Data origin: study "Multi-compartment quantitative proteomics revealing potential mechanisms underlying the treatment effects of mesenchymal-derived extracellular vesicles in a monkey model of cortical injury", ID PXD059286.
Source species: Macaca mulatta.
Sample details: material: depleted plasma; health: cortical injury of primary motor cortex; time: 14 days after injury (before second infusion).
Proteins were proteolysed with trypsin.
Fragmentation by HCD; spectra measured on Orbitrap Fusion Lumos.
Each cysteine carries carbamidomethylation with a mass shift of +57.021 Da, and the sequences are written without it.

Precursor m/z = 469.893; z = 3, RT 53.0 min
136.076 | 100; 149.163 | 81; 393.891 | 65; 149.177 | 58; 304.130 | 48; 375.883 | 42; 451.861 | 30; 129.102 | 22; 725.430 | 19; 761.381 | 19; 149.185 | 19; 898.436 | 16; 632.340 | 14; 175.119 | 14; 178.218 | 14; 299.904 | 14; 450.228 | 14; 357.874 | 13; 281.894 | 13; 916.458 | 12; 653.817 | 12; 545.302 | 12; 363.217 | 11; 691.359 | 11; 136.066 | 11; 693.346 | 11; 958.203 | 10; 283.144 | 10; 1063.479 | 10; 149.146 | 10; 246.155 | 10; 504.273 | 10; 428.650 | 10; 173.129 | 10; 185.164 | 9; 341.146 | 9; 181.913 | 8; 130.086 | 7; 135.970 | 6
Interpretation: TNFFHESGLEAR
Chance of being right: 90%
Elemental formula: C62H90N18O20; Cleavages seen: 7 of 11; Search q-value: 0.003; From protein: Vitellogenin domain-containing protein (EGK_05097, G7N9H7); Measured neutral mass: 1406.657 Da; Peptide ends: one end was not made by the enzyme; Order not fixed by the main ion series: N2-F4, G8-E10
Peak annotations:
136.076 | 100 <unknown>; 149.163 | 81 <unknown>; 393.891 | 65 <unknown>; 149.177 | 58 <unknown>; 304.130 | 48 <unknown>; 375.883 | 42 <unknown>; 451.861 | 30 <unknown>; 129.102 | 22 <unknown>; 725.430 | 19 <unknown>; 761.381 | 19 <y7>; 149.185 | 19 <unknown>; 898.436 | 16 <y8>; 632.340 | 14 <y6>; 175.119 | 14 <y1>; 178.218 | 14 <unknown>; 299.904 | 14 <unknown>; 450.228 | 14 <unknown>; 357.874 | 13 <unknown>; 281.894 | 13 <unknown>; 916.458 | 12 <unknown>; 653.817 | 12 <y11++>; 545.302 | 12 <y5>; 363.217 | 11 <unknown>; 691.359 | 11 <unknown>; 136.066 | 11 <unknown>; 693.346 | 11 <unknown>; 958.203 | 10 <unknown>; 283.144 | 10 <unknown>; 1063.479 | 10 <unknown>; 149.146 | 10 <unknown>; 246.155 | 10 <y2>; 504.273 | 10 <unknown>; 428.650 | 10 <unknown>; 173.129 | 10 <unknown>; 185.164 | 9 <unknown>; 341.146 | 9 <unknown>; 181.913 | 8 <unknown>; 130.086 | 7 <unknown>; 135.970 | 6 <unknown>